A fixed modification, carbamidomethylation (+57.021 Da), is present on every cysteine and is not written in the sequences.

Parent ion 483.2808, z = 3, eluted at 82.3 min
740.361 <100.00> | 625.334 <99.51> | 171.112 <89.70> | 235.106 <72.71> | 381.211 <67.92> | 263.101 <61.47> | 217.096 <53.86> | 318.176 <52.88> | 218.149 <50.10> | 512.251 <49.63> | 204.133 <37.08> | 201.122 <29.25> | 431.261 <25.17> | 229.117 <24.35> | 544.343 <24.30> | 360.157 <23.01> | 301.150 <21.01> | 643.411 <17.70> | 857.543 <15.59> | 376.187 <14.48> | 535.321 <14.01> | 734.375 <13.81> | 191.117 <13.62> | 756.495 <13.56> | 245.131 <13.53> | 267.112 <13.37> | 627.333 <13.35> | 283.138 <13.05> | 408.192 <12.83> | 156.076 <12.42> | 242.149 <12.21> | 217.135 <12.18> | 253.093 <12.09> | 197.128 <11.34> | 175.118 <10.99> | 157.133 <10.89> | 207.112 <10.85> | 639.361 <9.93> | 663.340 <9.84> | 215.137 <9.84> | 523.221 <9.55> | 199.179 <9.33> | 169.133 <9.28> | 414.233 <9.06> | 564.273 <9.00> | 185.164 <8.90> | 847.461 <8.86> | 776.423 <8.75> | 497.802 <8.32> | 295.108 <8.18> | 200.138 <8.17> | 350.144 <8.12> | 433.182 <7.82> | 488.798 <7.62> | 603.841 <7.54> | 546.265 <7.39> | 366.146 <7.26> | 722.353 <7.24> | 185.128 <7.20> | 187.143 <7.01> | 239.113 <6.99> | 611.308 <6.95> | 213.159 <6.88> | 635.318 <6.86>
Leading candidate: GLAPDHTLVLINGK
Probability: 99%
Molecular formula: C65H110N18O19; Theoretical neutral mass: 1446.8195 Da; Mass error: +0.8 ppm; Explained intensity: 28%; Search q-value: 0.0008; Measured neutral mass: 1446.821 Da
Ions assigned: b(2) at 171.112, y(3) at 318.176, y(2) at 204.133, y(4) at 431.261, y(5) at 544.343, y(3)-NH3 at 301.150, y(6) at 643.411, y(8) at 857.543, y(7) at 756.495, b(3) at 242.149, y(12)^2+ at 639.361, int PDHTLV at 663.340, y(4)-NH3 at 414.233, int PDHTL at 564.273, y(9)^2+ at 497.802, int PDH at 350.144, y(9)-H2O^2+ at 488.798, y(11)^2+ at 603.841

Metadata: The proteins were cleaved with trypsin. The experiment used Q Exactive as its mass spectrometer.